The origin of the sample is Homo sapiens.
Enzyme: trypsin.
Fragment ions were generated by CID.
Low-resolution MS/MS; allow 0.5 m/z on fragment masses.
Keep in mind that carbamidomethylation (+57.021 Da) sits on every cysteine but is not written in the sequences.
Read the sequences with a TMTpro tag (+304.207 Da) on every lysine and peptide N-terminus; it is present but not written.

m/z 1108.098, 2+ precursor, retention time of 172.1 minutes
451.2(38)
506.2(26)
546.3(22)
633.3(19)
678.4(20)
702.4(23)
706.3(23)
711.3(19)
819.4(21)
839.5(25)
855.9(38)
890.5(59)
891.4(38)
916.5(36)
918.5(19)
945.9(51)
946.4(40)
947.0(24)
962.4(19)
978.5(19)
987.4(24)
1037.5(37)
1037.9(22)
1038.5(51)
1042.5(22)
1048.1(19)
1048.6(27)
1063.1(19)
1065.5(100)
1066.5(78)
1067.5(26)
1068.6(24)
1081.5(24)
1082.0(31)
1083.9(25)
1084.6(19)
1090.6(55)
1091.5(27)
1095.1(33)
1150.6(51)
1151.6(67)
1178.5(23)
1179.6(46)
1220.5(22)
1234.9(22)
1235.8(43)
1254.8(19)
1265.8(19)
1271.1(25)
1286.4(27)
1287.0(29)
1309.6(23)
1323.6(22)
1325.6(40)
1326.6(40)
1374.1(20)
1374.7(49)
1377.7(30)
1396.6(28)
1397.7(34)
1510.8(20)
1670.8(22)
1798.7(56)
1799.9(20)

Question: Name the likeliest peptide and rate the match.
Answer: LGACLAFLPEAFDFIAR
How sure: high
Other contenders: none in contention

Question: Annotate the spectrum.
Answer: y4 506.2, b3 546.3, a4 678.4, b4 706.3, b5 819.4, y7 839.5, b6 890.5, b6+i 891.4, b7 1037.5, y9 1065.5, y9+i 1066.5, b8 1150.6, y10 1178.5, y11 1325.6, y11+i 1326.6, y12 1396.6

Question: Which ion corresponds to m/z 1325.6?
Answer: m/z 1325.6 = y11; the last 11 residues (FLPEAFDFIAR), charge 1+.

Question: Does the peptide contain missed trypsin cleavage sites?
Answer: There are none.

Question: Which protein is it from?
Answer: Deaminated glutathione amidase (NIT1, Q86X76), residues 77 to 93.